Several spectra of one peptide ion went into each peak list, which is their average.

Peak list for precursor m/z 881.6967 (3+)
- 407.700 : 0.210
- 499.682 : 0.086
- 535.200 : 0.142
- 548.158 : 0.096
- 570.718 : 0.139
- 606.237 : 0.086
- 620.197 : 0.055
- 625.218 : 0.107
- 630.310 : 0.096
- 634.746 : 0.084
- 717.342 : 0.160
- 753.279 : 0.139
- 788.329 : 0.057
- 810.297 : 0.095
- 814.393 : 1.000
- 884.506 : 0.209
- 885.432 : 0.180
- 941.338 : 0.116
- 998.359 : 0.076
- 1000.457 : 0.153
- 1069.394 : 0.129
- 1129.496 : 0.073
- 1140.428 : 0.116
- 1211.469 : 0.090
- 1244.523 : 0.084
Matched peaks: y8 at 630.31, y9 +S at 717.34, y10 +P at 814.39, y10^2+ at 407.70, y11 +A at 885.43, y12 +D at 1000.46, y13 +E at 1129.50, y14 +D at 1244.52, b5 at 625.22, b7 +GA at 753.28, b8 +G at 810.30, b9 +M at 941.34, b10 +G at 998.36, b11 +A at 1069.39, b12 +A at 1140.43, b13 +A at 1211.47
Leading candidate: M[Oxidation]YQGEGAGMGAAAGMDEDAPSGGSGAGPK [99%]
Mods: oxidation on M1
Formula: C105H163N31O43S3
Cleavages seen: 15 of 28
Order taken from the database: M1-E5, G6-A7, G14-M15, G22-K29

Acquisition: The sample was sourced from Zea mays. These are CID spectra.